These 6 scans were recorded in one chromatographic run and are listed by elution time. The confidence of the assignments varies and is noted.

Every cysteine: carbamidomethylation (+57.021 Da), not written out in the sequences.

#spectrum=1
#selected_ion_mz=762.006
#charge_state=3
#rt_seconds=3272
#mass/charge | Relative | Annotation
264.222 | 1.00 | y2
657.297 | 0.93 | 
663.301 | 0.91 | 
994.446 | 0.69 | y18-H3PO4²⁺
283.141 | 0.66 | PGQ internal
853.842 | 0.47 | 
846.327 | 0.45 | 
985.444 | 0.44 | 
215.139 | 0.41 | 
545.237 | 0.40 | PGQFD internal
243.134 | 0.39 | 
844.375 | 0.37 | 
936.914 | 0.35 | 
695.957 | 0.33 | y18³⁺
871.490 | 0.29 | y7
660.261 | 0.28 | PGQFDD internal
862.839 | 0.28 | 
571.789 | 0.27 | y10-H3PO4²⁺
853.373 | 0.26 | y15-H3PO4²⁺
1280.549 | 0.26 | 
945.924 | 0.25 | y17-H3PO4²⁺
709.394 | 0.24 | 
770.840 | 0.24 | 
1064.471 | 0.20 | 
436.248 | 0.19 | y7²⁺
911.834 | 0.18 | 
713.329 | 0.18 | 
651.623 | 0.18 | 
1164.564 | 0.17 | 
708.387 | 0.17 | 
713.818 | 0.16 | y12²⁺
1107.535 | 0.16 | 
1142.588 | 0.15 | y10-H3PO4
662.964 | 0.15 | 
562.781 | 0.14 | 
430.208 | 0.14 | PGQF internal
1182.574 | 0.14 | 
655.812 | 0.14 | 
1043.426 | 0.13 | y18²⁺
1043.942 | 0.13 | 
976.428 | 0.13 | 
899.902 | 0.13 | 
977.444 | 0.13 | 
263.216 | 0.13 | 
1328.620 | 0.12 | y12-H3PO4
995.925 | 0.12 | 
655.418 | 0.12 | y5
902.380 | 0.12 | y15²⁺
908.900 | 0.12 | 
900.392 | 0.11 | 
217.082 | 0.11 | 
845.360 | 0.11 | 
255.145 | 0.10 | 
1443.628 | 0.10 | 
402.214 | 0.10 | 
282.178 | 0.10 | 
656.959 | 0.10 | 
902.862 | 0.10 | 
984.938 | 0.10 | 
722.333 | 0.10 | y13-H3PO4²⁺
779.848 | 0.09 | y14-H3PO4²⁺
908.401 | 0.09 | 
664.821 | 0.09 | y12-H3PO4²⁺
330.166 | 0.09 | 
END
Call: VVPGQFDDADSS[Phospho]DSENR[Label:13C(6)]DLK[Label:2H(4)] [0.50]; or VVPGQFDDADS[Phospho]SDSENR[Label:13C(6)]DLK[Label:2H(4)] [0.45]

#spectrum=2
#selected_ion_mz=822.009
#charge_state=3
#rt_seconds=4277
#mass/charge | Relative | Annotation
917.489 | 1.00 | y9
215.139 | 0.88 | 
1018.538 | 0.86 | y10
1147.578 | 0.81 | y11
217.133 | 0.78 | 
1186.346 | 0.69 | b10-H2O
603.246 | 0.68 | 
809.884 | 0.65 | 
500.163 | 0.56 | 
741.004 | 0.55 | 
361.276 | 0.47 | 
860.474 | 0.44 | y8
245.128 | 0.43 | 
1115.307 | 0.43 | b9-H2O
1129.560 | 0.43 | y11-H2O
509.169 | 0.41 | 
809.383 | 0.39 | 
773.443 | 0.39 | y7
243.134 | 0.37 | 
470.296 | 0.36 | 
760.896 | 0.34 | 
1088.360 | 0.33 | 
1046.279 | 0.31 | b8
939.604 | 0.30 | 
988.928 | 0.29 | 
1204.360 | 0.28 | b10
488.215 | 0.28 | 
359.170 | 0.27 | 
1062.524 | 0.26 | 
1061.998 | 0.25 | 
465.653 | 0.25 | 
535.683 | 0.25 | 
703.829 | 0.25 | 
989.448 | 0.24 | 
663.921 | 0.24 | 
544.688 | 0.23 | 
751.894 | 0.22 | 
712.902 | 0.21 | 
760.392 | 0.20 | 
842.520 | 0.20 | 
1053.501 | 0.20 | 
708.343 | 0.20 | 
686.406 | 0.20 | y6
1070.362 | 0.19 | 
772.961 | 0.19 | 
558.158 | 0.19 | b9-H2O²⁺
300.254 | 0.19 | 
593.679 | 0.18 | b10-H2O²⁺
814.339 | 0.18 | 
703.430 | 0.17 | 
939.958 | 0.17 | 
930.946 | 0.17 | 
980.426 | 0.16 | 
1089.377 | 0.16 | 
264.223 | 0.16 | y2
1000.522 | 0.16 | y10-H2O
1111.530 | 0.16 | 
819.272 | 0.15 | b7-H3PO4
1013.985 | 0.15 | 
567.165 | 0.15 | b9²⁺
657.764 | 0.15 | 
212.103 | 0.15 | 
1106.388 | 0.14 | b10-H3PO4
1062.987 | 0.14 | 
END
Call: HS[Phospho]S[Phospho]QTSEESAIETGSSSSTFIK[Label:2H(4)] [0.30]; or HS[Phospho]SQTS[Phospho]EESAIETGSSSSTFIK[Label:2H(4)] [0.20]; or HS[Phospho]SQT[Phospho]SEESAIETGSSSSTFIK[Label:2H(4)] [0.15]; or HSS[Phospho]QTS[Phospho]EESAIETGSSSSTFIK[Label:2H(4)] [0.10]

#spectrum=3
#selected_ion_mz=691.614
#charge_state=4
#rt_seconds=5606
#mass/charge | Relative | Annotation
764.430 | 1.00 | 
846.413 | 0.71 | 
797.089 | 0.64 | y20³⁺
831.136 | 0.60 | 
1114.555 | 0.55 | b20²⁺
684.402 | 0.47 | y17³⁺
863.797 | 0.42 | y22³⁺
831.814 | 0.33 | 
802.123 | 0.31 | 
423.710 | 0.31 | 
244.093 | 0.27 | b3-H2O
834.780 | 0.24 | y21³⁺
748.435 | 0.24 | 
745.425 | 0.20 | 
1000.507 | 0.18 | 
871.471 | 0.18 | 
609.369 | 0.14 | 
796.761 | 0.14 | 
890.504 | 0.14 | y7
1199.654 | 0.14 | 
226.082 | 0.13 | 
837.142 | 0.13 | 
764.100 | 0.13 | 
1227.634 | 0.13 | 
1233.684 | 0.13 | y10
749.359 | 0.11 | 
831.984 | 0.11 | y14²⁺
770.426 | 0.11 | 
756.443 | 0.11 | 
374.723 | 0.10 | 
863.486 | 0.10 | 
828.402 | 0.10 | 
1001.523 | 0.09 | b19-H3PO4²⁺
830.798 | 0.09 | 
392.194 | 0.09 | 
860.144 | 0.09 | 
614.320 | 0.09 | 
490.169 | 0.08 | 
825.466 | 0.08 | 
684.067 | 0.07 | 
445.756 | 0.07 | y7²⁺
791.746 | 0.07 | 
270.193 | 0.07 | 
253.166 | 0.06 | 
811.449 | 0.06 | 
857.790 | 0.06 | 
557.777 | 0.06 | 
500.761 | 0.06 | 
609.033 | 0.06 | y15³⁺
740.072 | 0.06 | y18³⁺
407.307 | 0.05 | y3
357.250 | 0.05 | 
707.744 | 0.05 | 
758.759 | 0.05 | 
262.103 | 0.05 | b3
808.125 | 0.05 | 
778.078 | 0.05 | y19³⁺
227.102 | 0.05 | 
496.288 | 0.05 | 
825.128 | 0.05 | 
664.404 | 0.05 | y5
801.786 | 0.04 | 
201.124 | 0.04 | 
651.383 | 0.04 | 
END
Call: SSSLGNS[Phospho]PER[Label:13C(6)]GPLR[Label:13C(6)]PFVPEQELLR[Label:13C(6)] [0.90]
Chemical formula: C98[13C]18H190N35O40P; Theoretical neutral mass: 2762.4251 Da; Cleavages seen: 13 of 23

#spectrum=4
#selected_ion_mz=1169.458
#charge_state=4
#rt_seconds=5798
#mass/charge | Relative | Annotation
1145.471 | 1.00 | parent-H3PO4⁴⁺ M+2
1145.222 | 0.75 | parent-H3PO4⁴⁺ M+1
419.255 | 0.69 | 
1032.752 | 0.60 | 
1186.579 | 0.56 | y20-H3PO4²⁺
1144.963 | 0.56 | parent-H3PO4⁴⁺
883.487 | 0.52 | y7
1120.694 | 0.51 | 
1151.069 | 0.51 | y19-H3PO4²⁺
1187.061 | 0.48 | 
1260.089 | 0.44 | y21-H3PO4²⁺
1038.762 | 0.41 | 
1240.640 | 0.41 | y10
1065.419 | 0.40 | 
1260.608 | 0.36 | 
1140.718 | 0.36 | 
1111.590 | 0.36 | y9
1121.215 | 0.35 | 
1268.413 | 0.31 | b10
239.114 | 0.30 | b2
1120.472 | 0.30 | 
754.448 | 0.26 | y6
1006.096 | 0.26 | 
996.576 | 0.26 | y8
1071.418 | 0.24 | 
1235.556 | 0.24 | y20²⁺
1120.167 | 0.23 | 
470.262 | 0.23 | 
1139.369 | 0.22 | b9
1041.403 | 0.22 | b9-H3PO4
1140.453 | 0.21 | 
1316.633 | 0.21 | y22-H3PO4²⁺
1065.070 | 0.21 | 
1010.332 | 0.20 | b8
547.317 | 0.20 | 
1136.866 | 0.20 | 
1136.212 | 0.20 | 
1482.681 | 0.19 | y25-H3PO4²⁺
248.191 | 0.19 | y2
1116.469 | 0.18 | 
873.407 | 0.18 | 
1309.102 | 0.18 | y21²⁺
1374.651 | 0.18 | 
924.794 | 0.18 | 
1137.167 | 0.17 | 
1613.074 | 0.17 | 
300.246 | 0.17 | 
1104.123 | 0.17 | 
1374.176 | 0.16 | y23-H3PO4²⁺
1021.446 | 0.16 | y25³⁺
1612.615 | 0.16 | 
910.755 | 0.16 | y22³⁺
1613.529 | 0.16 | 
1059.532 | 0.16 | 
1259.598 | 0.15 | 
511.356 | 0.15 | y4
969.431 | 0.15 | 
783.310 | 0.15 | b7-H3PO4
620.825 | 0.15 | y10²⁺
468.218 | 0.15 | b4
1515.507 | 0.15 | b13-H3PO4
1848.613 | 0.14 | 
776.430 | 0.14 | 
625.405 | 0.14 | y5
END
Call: HTTQMS[Phospho]DEEEDDDGCDLFADS[Phospho]EK[Label:2H(4)]EEEDIEDIEENTR[Label:13C(6)]PK[Label:2H(4)] [0.95]
Chemical formula: C174[13C]6H268[2H]8N48O89P2S2; Theoretical neutral mass: 4673.8167 Da; Cleavages seen: 17 of 37

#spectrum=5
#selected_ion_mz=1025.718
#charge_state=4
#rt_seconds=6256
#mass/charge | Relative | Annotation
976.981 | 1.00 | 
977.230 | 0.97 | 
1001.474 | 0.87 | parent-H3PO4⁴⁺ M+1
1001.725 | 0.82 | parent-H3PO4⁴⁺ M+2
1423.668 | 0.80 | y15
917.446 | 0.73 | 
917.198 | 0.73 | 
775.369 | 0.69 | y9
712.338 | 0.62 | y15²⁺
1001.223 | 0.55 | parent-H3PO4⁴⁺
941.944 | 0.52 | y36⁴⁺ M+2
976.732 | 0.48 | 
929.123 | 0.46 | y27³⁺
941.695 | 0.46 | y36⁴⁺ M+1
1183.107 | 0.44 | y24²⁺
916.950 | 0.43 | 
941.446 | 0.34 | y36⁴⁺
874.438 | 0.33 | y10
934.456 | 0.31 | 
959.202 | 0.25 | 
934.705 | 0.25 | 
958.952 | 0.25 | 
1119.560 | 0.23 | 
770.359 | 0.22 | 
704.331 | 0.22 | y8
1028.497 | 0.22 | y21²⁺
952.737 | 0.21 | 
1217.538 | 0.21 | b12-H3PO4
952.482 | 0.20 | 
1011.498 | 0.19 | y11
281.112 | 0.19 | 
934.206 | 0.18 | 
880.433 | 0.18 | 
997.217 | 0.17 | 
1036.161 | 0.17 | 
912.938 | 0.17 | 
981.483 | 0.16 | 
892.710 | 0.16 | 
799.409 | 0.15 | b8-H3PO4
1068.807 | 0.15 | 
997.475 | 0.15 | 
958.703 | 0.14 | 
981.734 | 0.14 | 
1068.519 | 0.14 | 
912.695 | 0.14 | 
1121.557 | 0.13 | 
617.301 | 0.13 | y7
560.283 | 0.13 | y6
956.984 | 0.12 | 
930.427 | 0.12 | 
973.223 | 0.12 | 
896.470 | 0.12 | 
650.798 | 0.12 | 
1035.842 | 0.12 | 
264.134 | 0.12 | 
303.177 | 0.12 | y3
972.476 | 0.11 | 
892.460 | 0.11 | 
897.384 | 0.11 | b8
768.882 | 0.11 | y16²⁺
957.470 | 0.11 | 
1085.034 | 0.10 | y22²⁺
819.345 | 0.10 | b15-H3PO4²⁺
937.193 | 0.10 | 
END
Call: AVS[Phospho]PPHLDGPPS[Phospho]PRS[Phospho]PVIGSEVFLPNSNHVASGAGEAGR [0.80]

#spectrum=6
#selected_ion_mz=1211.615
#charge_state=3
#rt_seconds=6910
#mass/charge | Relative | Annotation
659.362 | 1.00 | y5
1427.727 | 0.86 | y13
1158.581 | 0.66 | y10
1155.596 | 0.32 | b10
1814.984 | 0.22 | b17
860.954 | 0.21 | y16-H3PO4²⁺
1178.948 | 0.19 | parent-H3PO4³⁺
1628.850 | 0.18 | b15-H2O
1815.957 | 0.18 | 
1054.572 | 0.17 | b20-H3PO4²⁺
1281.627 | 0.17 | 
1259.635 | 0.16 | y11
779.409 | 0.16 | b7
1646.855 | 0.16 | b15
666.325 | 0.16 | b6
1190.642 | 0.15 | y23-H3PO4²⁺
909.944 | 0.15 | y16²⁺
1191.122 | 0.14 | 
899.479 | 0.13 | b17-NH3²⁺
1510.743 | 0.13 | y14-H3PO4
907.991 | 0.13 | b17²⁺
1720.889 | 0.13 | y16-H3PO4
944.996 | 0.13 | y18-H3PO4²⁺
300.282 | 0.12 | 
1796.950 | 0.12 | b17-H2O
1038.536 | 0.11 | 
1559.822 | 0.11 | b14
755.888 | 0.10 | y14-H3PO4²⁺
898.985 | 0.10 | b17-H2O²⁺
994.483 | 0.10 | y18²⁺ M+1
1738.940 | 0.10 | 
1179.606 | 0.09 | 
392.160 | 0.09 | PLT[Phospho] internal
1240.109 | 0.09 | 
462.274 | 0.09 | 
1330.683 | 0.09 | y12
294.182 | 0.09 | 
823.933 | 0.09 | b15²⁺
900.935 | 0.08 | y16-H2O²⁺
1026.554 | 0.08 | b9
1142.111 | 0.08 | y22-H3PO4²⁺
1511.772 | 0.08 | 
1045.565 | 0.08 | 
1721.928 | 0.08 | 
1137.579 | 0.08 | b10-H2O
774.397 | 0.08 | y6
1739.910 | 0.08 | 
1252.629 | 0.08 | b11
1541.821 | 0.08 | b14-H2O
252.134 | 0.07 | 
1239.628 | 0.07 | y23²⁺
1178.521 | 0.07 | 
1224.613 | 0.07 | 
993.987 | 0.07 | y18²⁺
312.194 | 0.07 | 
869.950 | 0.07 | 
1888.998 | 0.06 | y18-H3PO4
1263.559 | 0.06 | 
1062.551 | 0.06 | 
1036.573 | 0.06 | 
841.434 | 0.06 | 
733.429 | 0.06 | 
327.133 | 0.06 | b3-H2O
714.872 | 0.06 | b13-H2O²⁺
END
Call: ESQLAHIK[Label:2H(4)]DEPPPLSPAPLT[Phospho]PATPSSLDPFFSR[Label:13C(6)] [0.90]
Chemical formula: C155[13C]6H245[2H]4N40O53P; Theoretical neutral mass: 3631.8209 Da; Cleavages seen: 14 of 32

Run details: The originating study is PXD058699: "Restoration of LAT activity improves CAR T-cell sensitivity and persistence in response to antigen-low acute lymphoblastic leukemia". The sample derives from Homo sapiens. Recorded for this sample: strain: Jurkat (CD22BBz CAR clone) co-incubated with NALM6; material: cells; time: 15 min co-incubation; extract: phosphopeptides (TiO2 and Fe-NTA enrichment); fraction: high pH fraction 5. Protease for the digest: trypsin. How were the spectra acquired? On Q Exactive HF-X, using HCD.